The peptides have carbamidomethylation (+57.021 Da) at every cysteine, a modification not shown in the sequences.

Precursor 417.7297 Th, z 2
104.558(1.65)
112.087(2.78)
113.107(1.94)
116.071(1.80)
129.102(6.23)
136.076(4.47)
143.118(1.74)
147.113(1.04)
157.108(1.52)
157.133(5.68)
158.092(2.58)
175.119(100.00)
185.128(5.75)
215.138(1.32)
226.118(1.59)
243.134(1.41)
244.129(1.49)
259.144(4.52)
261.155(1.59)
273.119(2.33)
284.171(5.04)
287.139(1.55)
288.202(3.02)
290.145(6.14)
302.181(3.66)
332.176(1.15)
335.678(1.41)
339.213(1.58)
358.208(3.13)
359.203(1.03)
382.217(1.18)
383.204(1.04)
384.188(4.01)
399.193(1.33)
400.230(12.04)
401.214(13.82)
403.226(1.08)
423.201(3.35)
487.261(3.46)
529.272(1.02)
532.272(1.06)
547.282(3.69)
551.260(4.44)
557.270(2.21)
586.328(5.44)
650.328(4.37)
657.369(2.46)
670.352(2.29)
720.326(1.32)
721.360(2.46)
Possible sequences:
  LAVQTM[Oxidation]R | 99%
Modified residues: oxidation on M6
Explained intensity: 58%
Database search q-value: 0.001
What each peak is:
| m/z | ion |
|---|---|
| 112.087 | imm(R-NH3) |
| 157.108 | y1-H2O |
| 157.133 | a2 |
| 158.092 | y1-NH3 |
| 175.119 | y1 |
| 185.128 | b2 |
| 359.203 | y3-CH4SO |
| 423.201 | y3 |
| 487.261 | y4-CH4SO |
| 551.260 | y4 |
| 586.328 | y5-CH4SO |
| 650.328 | y5 |
| 657.369 | y6-CH4SO |
| 721.360 | y6 |

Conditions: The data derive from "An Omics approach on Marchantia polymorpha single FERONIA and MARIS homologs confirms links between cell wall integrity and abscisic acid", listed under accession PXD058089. Sample from Marchantia polymorpha. Recorded for this sample: run type: fraction series; material: thallus with rhizoids; pooled conditions: Tak-1, Tak-2, Mpfer-1, Mpmri-1; extract: strong cation exchange fractionation; fraction: SCX fraction 6. Proteins were proteolysed with trypsin. Fragmentation was carried out by HCD, with Q Exactive Plus as the instrument.